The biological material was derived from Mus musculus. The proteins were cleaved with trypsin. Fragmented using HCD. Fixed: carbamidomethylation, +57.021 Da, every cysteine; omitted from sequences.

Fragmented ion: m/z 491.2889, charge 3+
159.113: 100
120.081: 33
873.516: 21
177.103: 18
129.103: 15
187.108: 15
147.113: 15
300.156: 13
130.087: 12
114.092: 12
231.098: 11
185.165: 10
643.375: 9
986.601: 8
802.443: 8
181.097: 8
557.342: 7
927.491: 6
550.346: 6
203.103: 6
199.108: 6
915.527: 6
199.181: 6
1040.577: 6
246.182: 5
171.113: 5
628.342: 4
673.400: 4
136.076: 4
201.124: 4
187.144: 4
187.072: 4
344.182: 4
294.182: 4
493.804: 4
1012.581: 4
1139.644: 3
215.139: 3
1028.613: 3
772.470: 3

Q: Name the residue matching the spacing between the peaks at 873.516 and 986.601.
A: The step is 113.085; leucine or isoleucine (L/I) has residue mass 113.084 and matches it.

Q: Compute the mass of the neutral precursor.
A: Neutral mass: 1470.845 Da; formula: (m/z − 1.00728) × 3.

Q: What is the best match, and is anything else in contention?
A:
* SVADLITERQLVK [very high]

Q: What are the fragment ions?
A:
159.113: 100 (a2)
120.081: 33 (none)
873.516: 21 (y7)
177.103: 18 (none)
129.103: 15 (y1-H2O)
187.108: 15 (b2)
147.113: 15 (y1)
300.156: 13 (internal ADL)
130.087: 12 (y1-NH3)
114.092: 12 (none)
231.098: 11 (internal TE)
185.165: 10 (none)
643.375: 9 (y11^2+)
986.601: 8 (y8)
802.443: 8 (none)
181.097: 8 (none)
557.342: 7 (none)
927.491: 6 (none)
550.346: 6 (y9^2+)
203.103: 6 (internal TE-CO)
199.108: 6 (none)
915.527: 6 (none)
199.181: 6 (none)
1040.577: 6 (none)
246.182: 5 (y2)
171.113: 5 (internal VA)
628.342: 4 (none)
673.400: 4 (none)
136.076: 4 (none)
201.124: 4 (none)
187.144: 4 (internal IT-CO)
187.072: 4 (internal AD)
344.182: 4 (internal ITE)
294.182: 4 (none)
493.804: 4 (y8^2+)
1012.581: 4 (none)
1139.644: 3 (none)
215.139: 3 (internal IT)
1028.613: 3 (none)
772.470: 3 (y6)

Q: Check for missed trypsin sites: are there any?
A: The chain stayed uncut after R9, which makes 1.

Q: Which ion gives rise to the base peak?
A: The ion a2 gives the peak at m/z 159.113; it corresponds to the first 2 residues (SV), charge 1+, minus CO.

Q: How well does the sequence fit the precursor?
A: Calculated m/z 491.2875 implies an error of +2.9 ppm.